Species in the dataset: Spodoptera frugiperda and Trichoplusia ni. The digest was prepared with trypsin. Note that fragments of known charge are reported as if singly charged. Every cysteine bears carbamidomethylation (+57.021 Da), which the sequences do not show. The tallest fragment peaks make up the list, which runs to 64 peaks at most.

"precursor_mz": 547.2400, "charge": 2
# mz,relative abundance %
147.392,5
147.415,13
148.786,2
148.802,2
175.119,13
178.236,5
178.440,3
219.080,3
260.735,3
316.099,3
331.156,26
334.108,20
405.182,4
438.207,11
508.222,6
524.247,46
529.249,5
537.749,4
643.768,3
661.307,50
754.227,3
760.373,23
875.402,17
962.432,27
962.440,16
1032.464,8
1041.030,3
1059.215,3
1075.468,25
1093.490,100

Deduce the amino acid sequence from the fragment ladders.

The 2+ precursor at m/z 547.2400 corresponds to a neutral mass of 1092.465 Da.

y-ion series, C-terminus onward, starting at 19.018 (water plus a proton):
y1 175.119: +156.101 = R
y? 524.247: +349.128 = a gap, perhaps W + Y
y? 661.307: +137.060 = H
y? 760.373: +99.066 = V
y? 875.402: +115.029 = D
y? 962.432: +87.030 = S
Delta (MH+ - last y): 131.04 = M

In the b series, reading runs from the N-terminus and begins at a proton (1.007):
b2 219.080: +218.073 = a gap, perhaps A + M(+15.99), or M + S
b3 334.108: +115.028 = D

These singly charged ions give only part of the sequence: MSDVH[349.128]R.

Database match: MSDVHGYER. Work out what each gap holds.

349.128 = GYE (calculated 349.127)
Calculated mass 1092.466 Da; observed 1092.465 Da.

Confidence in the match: 0.99
Identified fragments: y5 at 661.307; y4 at 524.247; y8 at 962.432; y5++ at 331.156; y6 at 760.373; b3 at 334.108; y7 at 875.402; y1 at 175.119; y7++ at 438.207; b3-H2O at 316.099; b2 at 219.080